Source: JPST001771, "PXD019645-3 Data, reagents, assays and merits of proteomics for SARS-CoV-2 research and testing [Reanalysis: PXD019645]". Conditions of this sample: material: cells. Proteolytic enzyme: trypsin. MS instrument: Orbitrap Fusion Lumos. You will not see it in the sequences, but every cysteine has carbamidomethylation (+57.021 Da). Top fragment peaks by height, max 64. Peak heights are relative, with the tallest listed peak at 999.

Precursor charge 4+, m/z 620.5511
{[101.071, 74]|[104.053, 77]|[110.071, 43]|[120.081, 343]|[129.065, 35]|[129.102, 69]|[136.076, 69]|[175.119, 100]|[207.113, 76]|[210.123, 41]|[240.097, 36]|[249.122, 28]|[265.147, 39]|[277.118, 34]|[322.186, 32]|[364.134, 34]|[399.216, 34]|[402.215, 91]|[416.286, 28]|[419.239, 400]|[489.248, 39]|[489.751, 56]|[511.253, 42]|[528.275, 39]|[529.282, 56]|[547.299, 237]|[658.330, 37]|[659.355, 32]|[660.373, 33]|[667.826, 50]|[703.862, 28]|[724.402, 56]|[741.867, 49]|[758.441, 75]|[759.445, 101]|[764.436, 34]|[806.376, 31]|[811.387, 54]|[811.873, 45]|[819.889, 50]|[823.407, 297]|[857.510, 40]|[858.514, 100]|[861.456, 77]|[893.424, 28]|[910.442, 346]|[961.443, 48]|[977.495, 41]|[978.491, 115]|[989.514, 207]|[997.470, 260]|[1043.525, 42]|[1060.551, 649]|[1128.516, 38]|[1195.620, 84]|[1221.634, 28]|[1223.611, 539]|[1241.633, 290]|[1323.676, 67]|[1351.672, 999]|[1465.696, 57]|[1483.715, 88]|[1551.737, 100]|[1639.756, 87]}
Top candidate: KAEAQPVHQAYQMSSFEQPFR
ID confidence: very high, 99%
Chemical formula: C110H163N31O33S
Monoisotopic mass: 2478.1750 Da
Mass error: +0.1 ppm
Intensity explained: 77%
Backbone bonds with an ion: 14 of 20
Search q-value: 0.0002
Residues the ladder does not order: K1-Q5, P6-V7, F16-E17
Fragment ions: [(101.071, "imm. Q"), (104.053, "imm. M"), (110.071, "imm. H"), (120.081, "imm. F"), (136.076, "imm. Y"), (175.119, "y1"), (210.123, "y3++"), (249.122, "internal-FE-CO"), (277.118, "internal-FE"), (322.186, "y2"), (402.215, "y3-NH3"), (419.239, "y3"), (511.253, "b5-NH3"), (528.275, "b5"), (547.299, "y4"), (658.330, "y5-H2O"), (667.826, "b12-NH3++"), (724.402, "b7"), (806.376, "y6-NH3"), (819.889, "b15-H2O++"), (823.407, "y6"), (861.456, "b8"), (910.442, "y7"), (989.514, "b9"), (997.470, "y8"), (1043.525, "b10-NH3"), (1060.551, "b10"), (1128.516, "y9"), (1195.620, "a11"), (1223.611, "b11"), (1323.676, "a12"), (1351.672, "b12"), (1465.696, "b13-NH3"), (1551.737, "b14-H2O"), (1639.756, "b15-NH3")]